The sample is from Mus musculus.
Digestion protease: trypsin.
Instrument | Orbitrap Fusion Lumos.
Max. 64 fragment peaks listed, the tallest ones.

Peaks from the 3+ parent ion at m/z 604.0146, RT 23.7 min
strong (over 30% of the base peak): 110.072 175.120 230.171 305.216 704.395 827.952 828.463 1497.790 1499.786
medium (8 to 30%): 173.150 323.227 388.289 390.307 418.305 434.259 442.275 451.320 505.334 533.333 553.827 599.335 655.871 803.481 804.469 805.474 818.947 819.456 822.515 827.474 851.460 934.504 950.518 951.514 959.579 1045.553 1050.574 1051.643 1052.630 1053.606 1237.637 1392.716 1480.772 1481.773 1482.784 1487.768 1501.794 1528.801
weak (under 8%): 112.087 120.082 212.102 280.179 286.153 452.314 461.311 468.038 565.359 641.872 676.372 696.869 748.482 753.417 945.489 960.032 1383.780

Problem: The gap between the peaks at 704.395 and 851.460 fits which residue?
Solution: With a residue mass of 147.068, phenylalanine (F) matches the gap of 147.065.

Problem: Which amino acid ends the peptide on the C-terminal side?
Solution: Arginine, i.e. R.

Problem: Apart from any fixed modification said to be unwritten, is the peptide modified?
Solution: Reportable modification: yes; a TMTpro tag on the N-terminus and a TMTpro tag on K9.

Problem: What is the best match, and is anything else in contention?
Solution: (+304.21)-LGNDFHTNK(+304.21)R, probability 0.95

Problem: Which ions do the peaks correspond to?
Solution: H immonium 110.072; whole tag 305.216; y1 175.120; b4 704.395; y6²⁺ 553.827; y4-NH3 805.474; y5 959.579; a1 390.307; y4 822.515; b5 851.460; y9 1392.716; b1 418.305; R-NH3 immonium 112.087; y9²⁺ 696.869; F immonium 120.082

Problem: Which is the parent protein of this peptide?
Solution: Small ribosomal subunit protein eS17 (Rps17, P63276), residues 24 to 33.

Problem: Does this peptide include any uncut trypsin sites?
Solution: 1; cleavage was missed after K9.

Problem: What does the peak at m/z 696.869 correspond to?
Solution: Peak m/z 696.869 -> y9²⁺: the last 9 residues (GNDFHTNKR), charge 2+.